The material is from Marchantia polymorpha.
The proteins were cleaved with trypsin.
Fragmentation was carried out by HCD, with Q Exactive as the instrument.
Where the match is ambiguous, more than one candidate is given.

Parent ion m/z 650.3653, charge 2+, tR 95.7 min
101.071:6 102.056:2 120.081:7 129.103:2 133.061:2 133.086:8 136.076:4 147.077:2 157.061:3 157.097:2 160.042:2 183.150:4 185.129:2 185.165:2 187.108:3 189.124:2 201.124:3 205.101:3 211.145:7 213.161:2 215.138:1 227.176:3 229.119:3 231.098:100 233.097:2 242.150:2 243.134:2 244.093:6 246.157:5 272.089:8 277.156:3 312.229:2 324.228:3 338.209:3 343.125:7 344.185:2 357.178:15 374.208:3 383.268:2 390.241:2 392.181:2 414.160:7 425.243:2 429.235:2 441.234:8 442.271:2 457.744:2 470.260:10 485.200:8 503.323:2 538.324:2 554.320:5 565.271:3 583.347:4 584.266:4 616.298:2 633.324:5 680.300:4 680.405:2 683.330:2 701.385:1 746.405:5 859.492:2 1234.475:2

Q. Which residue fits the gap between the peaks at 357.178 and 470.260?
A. They sit 113.082 apart, and that matches leucine or isoleucine (L/I) (residue mass 113.084).

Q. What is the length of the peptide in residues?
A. It contains 11 residues.

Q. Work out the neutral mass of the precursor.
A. The m/z less the proton mass (1.00728), all multiplied by 2, is 1298.716 Da.

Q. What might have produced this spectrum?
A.
1. LDQLIYIPLPD (confident)

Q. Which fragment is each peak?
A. 101.071 = immonium Q | 136.076 = immonium Y | 183.150 = int. IP-CO | 201.124 = a2+ | 211.145 = int. IP | 227.176 = int. LI | 229.119 = b2+ | 231.098 = y2+ | 242.150 = int. QL | 244.093 = int. DQ | 277.156 = int. IY | 324.228 = int. IPL | 344.185 = y3+ | 357.178 = b3+ | 374.208 = int. YIP | 390.241 = int. LIY | 441.234 = y4+ | 470.260 = b4+ | 503.323 = int. LIYI | 554.320 = y5+ | 583.347 = b5+ | 746.405 = b6+ | 859.492 = b7+

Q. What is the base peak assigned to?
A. The peak at m/z 231.098 comes from y2+, that is, the last 2 residues (PD), charge 1+.